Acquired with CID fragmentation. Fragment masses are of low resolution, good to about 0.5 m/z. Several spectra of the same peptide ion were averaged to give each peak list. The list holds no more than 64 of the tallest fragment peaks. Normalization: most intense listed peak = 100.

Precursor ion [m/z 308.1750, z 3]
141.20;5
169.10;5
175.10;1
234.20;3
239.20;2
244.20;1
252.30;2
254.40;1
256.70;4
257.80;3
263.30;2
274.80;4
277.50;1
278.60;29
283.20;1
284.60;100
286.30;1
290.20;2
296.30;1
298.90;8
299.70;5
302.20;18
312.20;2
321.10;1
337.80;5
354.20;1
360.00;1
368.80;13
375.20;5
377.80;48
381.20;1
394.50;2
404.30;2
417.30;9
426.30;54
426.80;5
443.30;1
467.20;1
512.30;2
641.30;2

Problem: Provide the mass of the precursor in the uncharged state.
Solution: The expression (m/z − 1.00728) × 3 evaluates to 921.503 Da.

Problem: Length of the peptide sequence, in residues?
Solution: Its length is 8 residues.

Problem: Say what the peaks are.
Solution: 375.20 y3+, 512.30 y4+, 256.70 y4++, 377.80 y6++, 426.30 y7++, 284.60 y7+++, 169.10 b2+, 274.80 b5++, 312.20 y5-H2O++, 368.80 y6-H2O++, 417.30 y7-H2O++, 278.60 y7-H2O+++, 141.20 a2+, 302.20 p-H2O+++

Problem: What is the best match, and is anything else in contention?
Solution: APIEHSIR
ID confidence: 99%
Close rivals: n/a

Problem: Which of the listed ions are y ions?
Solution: y3, y4, y6 and y7.

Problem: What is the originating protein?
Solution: Protein arg11, mitochondrial (arg11, P31318), residues 214 to 221.

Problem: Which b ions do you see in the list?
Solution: b2 and b5.